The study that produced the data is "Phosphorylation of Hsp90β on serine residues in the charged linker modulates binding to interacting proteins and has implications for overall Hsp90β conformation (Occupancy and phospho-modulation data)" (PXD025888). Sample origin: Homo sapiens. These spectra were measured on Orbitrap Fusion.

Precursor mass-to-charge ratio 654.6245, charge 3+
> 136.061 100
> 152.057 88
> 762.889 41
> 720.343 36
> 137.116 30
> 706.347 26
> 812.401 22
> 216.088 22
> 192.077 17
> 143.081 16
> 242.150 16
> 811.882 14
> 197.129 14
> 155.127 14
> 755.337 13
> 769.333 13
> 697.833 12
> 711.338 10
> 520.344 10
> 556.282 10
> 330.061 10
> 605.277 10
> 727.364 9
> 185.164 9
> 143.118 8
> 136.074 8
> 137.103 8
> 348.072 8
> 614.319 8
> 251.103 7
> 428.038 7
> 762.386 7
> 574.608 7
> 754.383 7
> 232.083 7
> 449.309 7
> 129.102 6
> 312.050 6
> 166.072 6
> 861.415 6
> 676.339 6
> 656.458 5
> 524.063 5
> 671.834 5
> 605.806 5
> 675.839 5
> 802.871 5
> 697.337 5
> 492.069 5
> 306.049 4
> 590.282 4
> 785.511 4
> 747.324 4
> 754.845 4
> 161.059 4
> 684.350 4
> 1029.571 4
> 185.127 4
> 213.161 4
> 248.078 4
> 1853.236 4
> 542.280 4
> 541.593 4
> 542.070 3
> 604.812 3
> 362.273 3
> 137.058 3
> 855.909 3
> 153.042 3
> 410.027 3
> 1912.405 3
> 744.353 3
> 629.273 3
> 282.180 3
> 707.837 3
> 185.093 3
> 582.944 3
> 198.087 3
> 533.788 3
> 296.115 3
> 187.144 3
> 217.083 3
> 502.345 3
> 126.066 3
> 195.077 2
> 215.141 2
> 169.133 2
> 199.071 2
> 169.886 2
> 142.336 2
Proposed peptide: AAVLS[Phospho]DS[Phospho]EDEEK[Label:13C(6)15N(2)]ASAK[Label:13C(6)15N(2)]K[Label:13C(6)15N(2)], 99%
Formula: C55[13C]18H126N14[15N]6O37P2
Theoretical neutral mass: 1960.8494 Da
Precursor mass error: +1.2 ppm
Intensity explained: 19%
Measured neutral mass: 1960.852 Da
Order taken from the database: L4-E8, D9-E10, A15-K16
Marked peaks: 137.116 y(1)-H2O, 143.081 b(2), 155.127 y(1), 242.150 b(3), 362.273 y(3), 449.309 y(4), 502.345 y(5)-H2O, 520.344 y(5), 614.319 y(11)-H3PO4^2, 656.458 y(6), 671.834 y(12)-H3PO4^2, 755.337 y(13)-H3PO4^2, 785.511 y(7), 811.882 y(14)-H3PO4^2, 861.415 y(15)-H3PO4^2, 1029.571 y(9)